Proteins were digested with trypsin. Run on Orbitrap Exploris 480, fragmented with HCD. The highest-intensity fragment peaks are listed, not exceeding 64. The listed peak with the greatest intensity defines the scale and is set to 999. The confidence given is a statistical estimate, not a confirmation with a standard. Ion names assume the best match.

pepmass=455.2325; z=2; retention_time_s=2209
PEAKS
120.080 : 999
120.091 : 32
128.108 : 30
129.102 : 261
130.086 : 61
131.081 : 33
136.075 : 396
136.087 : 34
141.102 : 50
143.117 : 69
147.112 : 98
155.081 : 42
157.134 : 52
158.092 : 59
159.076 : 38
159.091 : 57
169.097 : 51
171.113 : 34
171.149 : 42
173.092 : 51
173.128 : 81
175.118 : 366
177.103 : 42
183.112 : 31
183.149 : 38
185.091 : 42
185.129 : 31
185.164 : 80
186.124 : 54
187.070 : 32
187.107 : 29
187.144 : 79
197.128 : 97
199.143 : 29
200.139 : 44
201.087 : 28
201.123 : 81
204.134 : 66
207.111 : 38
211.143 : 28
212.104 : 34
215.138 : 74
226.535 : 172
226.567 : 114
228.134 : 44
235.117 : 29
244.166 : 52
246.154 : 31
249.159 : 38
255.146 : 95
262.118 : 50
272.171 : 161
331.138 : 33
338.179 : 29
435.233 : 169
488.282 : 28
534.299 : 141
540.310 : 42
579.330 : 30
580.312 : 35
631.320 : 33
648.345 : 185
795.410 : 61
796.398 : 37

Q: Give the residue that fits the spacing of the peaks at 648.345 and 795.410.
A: A residue mass of 147.068, that of phenylalanine (F), matches the observed gap of 147.065.

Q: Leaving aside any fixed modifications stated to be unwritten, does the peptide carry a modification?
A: No reportable modification.

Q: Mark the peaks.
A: [(175.118, "y1 +R"), (272.171, "y2 +P"), (435.233, "y3 +Y"), (534.299, "y4 +V"), (648.345, "y5 +N"), (795.410, "y6 +F"), (262.118, "b3 +GGF"), (158.092, "y1-NH3"), (255.146, "y2-NH3"), (631.320, "y5-NH3"), (120.080, "imm F"), (136.075, "imm Y")]

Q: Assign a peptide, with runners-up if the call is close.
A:
#1 GGFNVYPR - 0.99

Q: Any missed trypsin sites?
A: Zero.

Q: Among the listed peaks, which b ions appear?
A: b3.

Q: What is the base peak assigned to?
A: That peak, m/z 120.080, is imm F: the immonium ion of phenylalanine.